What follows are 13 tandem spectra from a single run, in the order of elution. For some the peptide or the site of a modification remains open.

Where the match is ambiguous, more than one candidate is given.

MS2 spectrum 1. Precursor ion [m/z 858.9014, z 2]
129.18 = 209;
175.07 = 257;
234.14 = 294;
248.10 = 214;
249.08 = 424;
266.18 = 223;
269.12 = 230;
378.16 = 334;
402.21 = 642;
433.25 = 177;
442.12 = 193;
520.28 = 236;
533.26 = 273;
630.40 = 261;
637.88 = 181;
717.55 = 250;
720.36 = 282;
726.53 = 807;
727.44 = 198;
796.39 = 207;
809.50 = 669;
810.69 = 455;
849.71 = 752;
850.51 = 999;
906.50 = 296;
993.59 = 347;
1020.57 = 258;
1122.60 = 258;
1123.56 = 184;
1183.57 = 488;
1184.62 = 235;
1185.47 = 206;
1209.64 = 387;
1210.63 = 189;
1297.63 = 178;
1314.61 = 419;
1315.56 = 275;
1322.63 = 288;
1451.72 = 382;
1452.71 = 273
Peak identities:
  175.07 y1 +R
  402.21 y8^2
  906.50 y9 +C
  993.59 y10 +S
  1122.60 y11 +E
  1209.64 y12 +S
  1322.63 y13 +L
  1451.72 y14 +E
  726.53 y14^2
  266.18 b2 +QH
  717.55 y14-18^2
  248.10 b2-18
  249.08 b2-17
  378.16 b3-17
  849.71 p-18^2
  1123.56 y11 iso1
  1210.63 y12 iso1
  1452.71 y14 iso1
Likeliest peptide: QHELSESCSASALQAR
ID confidence: probable
Runners-up: none
Species: Homo sapiens
Neutral mass: 1715.788 Da

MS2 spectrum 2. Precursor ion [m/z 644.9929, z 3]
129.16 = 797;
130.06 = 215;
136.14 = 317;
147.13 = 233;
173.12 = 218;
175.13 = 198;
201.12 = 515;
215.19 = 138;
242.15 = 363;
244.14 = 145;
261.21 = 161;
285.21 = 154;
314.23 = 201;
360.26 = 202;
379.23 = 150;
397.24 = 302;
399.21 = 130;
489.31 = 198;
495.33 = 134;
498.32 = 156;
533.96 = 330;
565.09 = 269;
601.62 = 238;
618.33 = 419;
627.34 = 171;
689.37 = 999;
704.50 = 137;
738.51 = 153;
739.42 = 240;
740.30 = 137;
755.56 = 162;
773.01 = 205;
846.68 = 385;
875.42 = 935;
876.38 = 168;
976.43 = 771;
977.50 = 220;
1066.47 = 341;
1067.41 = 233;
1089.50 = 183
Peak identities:
  147.13 y1 +K
  261.21 y2 +N
  495.33 y4 +AY
  1066.47 y9
  533.96 y9^2
  399.21 y10^3 +K
  704.50 y12^2 +NV
  773.01 y13^2 +H
  846.68 y14^2 +F
  242.15 b2 +LQ
  739.42 b6
  755.56 b13^2
  129.16 y1-18
  244.14 y2-17
  136.14 imm(Y)
  740.30 b6 iso1
  1067.41 y9 iso1
Likeliest peptide: LQFHNVKPECLEAYNK
ID confidence: probable
Runners-up: none
Species: Homo sapiens
Neutral mass: 1931.957 Da

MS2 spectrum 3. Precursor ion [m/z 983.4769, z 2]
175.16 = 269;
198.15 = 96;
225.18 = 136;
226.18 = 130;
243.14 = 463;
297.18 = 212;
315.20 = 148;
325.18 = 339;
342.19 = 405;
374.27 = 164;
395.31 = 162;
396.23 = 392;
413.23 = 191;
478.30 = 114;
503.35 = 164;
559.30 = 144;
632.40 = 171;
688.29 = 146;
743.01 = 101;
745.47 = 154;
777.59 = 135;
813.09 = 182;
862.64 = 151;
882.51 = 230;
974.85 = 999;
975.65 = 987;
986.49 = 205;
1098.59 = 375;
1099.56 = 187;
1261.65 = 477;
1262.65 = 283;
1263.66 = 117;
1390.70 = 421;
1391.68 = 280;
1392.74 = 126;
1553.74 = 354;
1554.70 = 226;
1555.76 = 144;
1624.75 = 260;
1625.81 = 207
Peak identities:
  175.16 y1 +R
  374.27 y3 +AK
  503.35 y4 +E
  632.40 y5 +E
  745.47 y6 +L
  882.51 y7 +H
  1098.59 y9 +LC
  1261.65 y10 +Y
  1390.70 y11 +E
  1553.74 y12 +Y
  777.59 y12^2
  1624.75 y13 +A
  813.09 y13^2
  862.64 y14^2 +V
  243.14 b2 +QN
  342.19 b3 +V
  413.23 b4 +A
  225.18 b2-18
  325.18 b3-17
  395.31 b4-18
  396.23 b4-17
  559.30 b5-17
  688.29 b6-17
  974.85 p-18^2
  1099.56 y9 iso1
  1262.65 y10 iso1
  1391.68 y11 iso1
  1554.70 y12 iso1
  1625.81 y13 iso1
Likeliest peptide: QNVAYEYLCHLEEAKR
ID confidence: probable
Runners-up: none
Species: Homo sapiens
Neutral mass: 1964.939 Da

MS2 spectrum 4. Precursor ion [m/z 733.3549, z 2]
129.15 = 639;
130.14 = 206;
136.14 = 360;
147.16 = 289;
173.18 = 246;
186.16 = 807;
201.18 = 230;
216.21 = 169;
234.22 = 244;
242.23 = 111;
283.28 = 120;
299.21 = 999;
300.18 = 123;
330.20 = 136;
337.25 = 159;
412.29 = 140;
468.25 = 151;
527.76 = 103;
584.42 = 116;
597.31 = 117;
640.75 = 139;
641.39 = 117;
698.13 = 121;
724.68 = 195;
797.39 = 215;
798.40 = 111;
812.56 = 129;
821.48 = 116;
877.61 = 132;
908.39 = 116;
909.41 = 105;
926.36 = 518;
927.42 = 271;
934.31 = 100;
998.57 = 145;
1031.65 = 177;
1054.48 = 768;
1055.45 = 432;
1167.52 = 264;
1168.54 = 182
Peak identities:
  147.16 y1 +K
  234.22 y2 +S
  337.25 y3 +C
  468.25 y4 +M
  597.31 y5 +E
  797.39 y7 +AE
  926.36 y8 +E
  1054.48 y9 +K
  527.76 y9^2
  1167.52 y10 +I
  584.42 y10^2
  698.13 y12^2 +NL
  186.16 b2 +AN
  299.21 b3 +L
  412.29 b4 +I
  998.57 b9
  129.15 y1-18
  216.21 y2-18
  908.39 y8-18
  724.68 p-18^2
  798.40 y7 iso1
  927.42 y8 iso1
  1055.45 y9 iso1
  1168.54 y10 iso1
Likeliest peptide: ANLIKEAEEMCSK
ID confidence: probable
Runners-up: none
Species: Homo sapiens
Neutral mass: 1464.695 Da

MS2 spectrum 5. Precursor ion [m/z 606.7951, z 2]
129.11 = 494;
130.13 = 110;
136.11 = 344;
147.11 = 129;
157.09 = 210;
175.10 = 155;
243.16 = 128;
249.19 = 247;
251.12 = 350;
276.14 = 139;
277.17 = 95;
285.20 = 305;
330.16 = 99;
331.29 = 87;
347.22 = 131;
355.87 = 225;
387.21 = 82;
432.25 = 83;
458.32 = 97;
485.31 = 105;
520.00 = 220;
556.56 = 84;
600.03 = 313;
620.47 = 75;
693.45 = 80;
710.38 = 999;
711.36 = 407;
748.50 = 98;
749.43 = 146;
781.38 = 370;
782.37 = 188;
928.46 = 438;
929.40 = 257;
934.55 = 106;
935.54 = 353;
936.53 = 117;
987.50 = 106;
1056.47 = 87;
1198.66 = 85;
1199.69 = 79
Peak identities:
  175.10 y1 +R
  710.38 y6
  355.87 y6^2
  781.38 y7 +A
  928.46 y8 +F
  1056.47 y9 +Q
  157.09 b2 +GV
  285.20 b3 +Q
  432.25 b4 +F
  935.54 b9
  485.31 b5-18
  129.11 a2
  711.36 y6 iso1
  782.37 y7 iso1
  929.40 y8 iso1
  936.53 b9 iso1
Likeliest peptide: GVQFAPFSTCR
ID confidence: probable
Runners-up: none
Species: Homo sapiens
Neutral mass: 1211.576 Da

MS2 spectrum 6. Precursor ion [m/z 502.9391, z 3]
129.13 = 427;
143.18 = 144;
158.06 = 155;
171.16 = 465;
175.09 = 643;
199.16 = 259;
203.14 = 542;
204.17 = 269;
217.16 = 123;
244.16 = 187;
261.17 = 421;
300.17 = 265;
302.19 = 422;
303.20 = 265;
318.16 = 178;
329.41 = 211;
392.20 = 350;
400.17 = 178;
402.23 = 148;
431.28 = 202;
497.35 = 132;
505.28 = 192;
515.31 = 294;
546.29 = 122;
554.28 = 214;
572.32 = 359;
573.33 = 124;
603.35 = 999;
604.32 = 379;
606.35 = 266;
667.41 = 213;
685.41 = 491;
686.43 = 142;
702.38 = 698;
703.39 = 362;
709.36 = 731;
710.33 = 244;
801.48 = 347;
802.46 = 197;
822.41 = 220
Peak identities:
  261.17 y2 +NK
  392.20 y3 +M
  505.28 y4 +L
  606.35 y5 +T
  709.36 y6 +C
  822.41 y7 +L
  171.16 b2 +GL
  572.32 b6
  685.41 b7 +I
  400.17 b8^2 +L
  129.13 y1-18
  244.16 y2-17
  554.28 b6-18
  667.41 b7-18
  143.18 a2
  497.35 p-18^3
  573.33 b6 iso1
  686.43 b7 iso1
  710.33 y6 iso1
Likeliest peptide: GLKDGTILCTLMNK
ID confidence: probable
Runners-up: none
Species: Homo sapiens
Neutral mass: 1505.795 Da

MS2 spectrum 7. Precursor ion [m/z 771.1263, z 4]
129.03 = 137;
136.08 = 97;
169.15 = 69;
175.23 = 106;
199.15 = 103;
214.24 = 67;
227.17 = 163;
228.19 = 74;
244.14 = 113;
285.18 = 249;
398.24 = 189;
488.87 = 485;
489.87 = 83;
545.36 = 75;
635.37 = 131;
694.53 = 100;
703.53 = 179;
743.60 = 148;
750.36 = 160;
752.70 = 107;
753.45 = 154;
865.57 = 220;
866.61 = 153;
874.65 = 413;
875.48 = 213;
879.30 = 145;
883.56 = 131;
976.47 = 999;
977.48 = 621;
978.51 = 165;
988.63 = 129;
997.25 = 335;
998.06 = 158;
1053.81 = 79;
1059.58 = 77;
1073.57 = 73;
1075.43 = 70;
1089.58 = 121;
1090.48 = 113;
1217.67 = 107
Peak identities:
  175.23 y1 +R
  635.37 y5
  750.36 y6 +D
  879.30 y7 +E
  976.47 y8 +P
  488.87 y8^2
  1089.58 y9 +L
  545.36 y9^2
  1217.67 y10 +Q
  285.18 b2 +FH
  398.24 b3 +I
  703.53 b12^2
  752.70 b13^2 +V
  883.56 b16^2 +SSS
  997.25 b18^2 +VQ
  1053.81 b19^2 +L
  874.65 b16-18^2
  136.08 imm(Y)
  977.48 y8 iso1
Likeliest peptide: FHIYNGTRPCESVSSSVQLPEDELFAR
ID confidence: probable
Runners-up: none
Species: Homo sapiens
Neutral mass: 3080.476 Da

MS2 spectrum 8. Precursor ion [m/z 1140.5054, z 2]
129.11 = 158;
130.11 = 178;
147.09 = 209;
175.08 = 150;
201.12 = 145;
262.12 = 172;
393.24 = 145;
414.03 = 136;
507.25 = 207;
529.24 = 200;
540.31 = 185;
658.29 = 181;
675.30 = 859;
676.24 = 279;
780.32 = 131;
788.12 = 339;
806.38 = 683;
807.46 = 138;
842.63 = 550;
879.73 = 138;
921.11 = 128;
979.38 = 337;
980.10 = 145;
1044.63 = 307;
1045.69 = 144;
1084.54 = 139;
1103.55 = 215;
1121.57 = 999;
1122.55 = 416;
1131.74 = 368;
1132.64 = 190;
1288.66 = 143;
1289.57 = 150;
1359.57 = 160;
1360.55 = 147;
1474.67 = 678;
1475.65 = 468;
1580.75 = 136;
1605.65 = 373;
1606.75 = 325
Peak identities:
  147.09 y1 +K
  262.12 y2 +D
  393.24 y3 +M
  507.25 y4 +N
  675.30 y6 +PA
  806.38 y7 +M
  788.12 y14^2
  1103.55 b9
  1288.66 b11 +NA
  1359.57 b12 +A
  1474.67 b13 +D
  1605.65 b14 +M
  129.11 y1-18
  658.29 y6-17
  130.11 b1 or y1-17
  1131.74 p-18^2
  676.24 y6 iso1
  807.46 y7 iso1
  1360.55 b12 iso1
  1475.65 b13 iso1
  1606.75 b14 iso1
Likeliest peptide: [Acetyl]-STSWSDRLQNAADMPANMDK
ID confidence: secure
Runners-up: none
Mass error: +0.7 ppm
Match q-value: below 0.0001
Species: Homo sapiens
Neutral mass: 2278.996 Da
Stretches of unproven order: S1-D6, R7-Q9, N10-A11, P15-A16

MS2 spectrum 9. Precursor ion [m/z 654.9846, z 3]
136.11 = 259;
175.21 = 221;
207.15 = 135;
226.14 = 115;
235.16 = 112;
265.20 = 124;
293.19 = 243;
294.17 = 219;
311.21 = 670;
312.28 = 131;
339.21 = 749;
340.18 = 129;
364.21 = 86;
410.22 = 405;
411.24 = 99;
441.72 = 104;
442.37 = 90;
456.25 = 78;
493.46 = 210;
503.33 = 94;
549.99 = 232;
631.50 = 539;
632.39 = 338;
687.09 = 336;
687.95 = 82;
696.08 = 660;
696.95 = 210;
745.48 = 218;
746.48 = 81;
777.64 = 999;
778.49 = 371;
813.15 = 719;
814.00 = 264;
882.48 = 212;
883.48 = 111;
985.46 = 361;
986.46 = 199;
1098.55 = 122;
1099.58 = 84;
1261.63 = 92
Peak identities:
  175.21 y1 +R
  503.33 y4 +EAK
  632.39 y5 +E
  745.48 y6 +L
  882.48 y7 +H
  441.72 y7^2
  985.46 y8 +C
  493.46 y8^2
  1098.55 y9 +L
  549.99 y9^2
  1261.63 y10 +Y
  631.50 y10^2
  696.08 y11^2 +E
  777.64 y12^2 +Y
  813.15 y13^2 +A
  226.14 b2 +[-17.0265]-QN
  339.21 b3 +I
  410.22 b4 +A
  687.09 y11-18^2
  311.21 a3
  136.11 imm(Y)
  411.24 b4 iso1
  746.48 y6 iso1
  883.48 y7 iso1
  986.46 y8 iso1
  1099.58 y9 iso1
Likeliest peptide: [-17.0265]-QNIAYEYLCHLEEAKR
ID confidence: probable
Runners-up: none
Species: Homo sapiens
Neutral mass: 1961.932 Da

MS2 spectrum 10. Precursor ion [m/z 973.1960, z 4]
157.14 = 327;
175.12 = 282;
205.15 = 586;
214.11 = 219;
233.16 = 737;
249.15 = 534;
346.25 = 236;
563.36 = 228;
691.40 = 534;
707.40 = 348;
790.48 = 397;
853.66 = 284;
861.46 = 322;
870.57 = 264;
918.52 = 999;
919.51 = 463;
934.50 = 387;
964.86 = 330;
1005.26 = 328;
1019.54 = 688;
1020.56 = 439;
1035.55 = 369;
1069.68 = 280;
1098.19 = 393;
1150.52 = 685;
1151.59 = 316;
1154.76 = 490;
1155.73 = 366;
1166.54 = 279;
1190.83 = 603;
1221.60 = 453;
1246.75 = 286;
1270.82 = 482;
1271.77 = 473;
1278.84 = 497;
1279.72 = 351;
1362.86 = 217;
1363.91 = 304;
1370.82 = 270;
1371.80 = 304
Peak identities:
  175.12 y1 +R
  563.36 y4 +EQM
  691.40 y5 +Q
  790.48 y6 +V
  861.46 y7 +A
  918.52 y8 +G
  1019.54 y9 +T
  1150.52 y10 +M
  1221.60 y11 +A
  1005.26 y20^2
  233.16 b2 +TM
  346.25 b3 +I
  1278.84 b25^2
  1370.82 b27^2 +LA
  157.14 y1-18
  205.15 a2
  919.51 y8 iso1
  1020.56 y9 iso1
  1151.59 y10 iso1
Likeliest peptide: TMIGEPM[Oxidation]NFVHLTHIGSGEMGAGDGLAMTGAVQEQMR
ID confidence: uncertain
Runners-up: TMIGEPMNFVHLTHIGSGEM[Oxidation]GAGDGLAMTGAVQEQMR - outside chance; TM[Oxidation]IGEPMNFVHLTHIGSGEMGAGDGLAMTGAVQEQMR - outside chance
Species: Homo sapiens
Neutral mass: 3888.755 Da

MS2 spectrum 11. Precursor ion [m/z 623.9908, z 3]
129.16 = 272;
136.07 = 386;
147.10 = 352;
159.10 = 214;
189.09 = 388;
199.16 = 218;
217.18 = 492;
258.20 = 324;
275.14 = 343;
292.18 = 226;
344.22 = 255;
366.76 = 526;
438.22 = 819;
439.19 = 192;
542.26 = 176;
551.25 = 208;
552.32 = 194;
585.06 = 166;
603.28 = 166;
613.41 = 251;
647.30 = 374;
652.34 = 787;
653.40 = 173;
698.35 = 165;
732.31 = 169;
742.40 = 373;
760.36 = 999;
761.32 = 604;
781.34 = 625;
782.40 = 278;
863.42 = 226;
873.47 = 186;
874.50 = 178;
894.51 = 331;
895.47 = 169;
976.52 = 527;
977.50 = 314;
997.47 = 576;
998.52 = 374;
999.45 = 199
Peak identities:
  147.10 y1 +K
  275.14 y2 +Q
  438.22 y3 +Y
  551.25 y4 +I
  652.34 y5 +T
  781.34 y6 +E
  894.51 y7 +L
  997.47 y8 +C
  647.30 b6
  760.36 b7 +L
  873.47 b8 +L
  976.52 b9 +C
  603.28 y10-18^2
  742.40 b7-18
  732.31 a7
  129.16 y1-18 or y2-18^2
  136.07 imm(Y)
  439.19 y3 iso1
  653.40 y5 iso1
  761.32 b7 iso1
  782.40 y6 iso1
  895.47 y7 iso1
  977.50 b9 iso1
  998.52 y8 iso1
Likeliest peptide: FGHGTFLLCLETIYQK
ID confidence: probable
Runners-up: none
Species: Homo sapiens
Neutral mass: 1868.951 Da

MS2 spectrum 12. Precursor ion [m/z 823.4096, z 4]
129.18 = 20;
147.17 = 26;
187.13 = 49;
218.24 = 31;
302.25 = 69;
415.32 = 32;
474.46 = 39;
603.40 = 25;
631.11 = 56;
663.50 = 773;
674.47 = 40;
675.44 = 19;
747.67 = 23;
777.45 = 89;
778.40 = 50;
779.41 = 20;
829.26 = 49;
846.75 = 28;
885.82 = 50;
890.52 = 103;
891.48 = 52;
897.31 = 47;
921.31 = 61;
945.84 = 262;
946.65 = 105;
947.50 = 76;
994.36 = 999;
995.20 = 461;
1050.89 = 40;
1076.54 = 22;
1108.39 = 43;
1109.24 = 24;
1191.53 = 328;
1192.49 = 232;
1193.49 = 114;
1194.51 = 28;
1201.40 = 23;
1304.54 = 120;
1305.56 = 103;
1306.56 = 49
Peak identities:
  147.17 y1 +K
  218.24 y2 +A
  846.75 y15^2
  945.84 y17^2 +PT
  994.36 y18^2 +P
  663.50 y18^3
  1050.89 y19^2 +L
  1108.39 y20^2 +D
  1201.40 y22^2 +GE
  603.40 b4
  302.25 b4^2
  674.47 b5 +A
  777.45 b6 +C
  890.52 b7 +L
  1076.54 b9 +GE
  1191.53 b10 +D
  1304.54 b11 +L
  675.44 b5 iso1
  778.40 b6 iso1
  891.48 b7 iso1
  1192.49 b10 iso1
  1305.56 b11 iso1
Likeliest peptide: RWMEACLGEDLPPTTELEEGLRNGVYLAK
ID confidence: probable
Runners-up: none
Species: Homo sapiens
Neutral mass: 3289.609 Da

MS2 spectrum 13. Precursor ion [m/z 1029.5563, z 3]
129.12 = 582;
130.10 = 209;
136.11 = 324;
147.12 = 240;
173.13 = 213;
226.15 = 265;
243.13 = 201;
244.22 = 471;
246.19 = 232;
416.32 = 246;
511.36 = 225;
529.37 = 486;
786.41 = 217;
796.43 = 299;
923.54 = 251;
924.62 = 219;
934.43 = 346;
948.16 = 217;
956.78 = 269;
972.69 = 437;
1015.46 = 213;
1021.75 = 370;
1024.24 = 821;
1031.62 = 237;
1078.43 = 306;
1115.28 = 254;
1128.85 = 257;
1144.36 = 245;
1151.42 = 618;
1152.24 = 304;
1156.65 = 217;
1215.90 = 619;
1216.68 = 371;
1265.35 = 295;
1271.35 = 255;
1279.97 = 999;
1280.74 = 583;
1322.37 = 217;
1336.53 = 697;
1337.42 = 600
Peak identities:
  147.12 y1 +K
  246.19 y2 +V
  1128.85 y10
  956.78 y17^2
  1151.42 y20^2 +FLQ
  1215.90 y21^2 +E
  1279.97 y22^2 +Q
  1336.53 y23^2 +L
  972.69 y25^3 +DK
  173.13 b2 +TA
  416.32 b4 +DK
  529.37 b5 +L
  786.41 b7 +QE
  923.54 b16^2
  1144.36 b20^2
  129.12 y1-18
  511.36 b5-18
  1156.65 b10-18
  948.16 b25^3 or y17-18^2
Likeliest peptide: TADKLQEFLQTLREGDLTNLLQNQAVK
ID confidence: probable
Runners-up: none
Mass error: +2.0 ppm
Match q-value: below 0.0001
Species: Homo sapiens
Neutral mass: 3085.647 Da
Stretches of unproven order: T1-A2, D3-K4, F8-Q10, T11-D16, T18-L20, L21-A25

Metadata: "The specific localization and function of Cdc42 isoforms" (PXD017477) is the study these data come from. Taxon: Homo sapiens. The sample: strain: HEK; material: cell lysate; extract: GFP-Trap immunoprecipitation, on-bead trypsin/LysC digest; time: 2 days after transfection. Proteolysis was carried out with trypsin. Instrument and fragmentation method: Orbitrap Fusion, HCD. Fragments were measured at unit resolution, so match them within 0.5 m/z.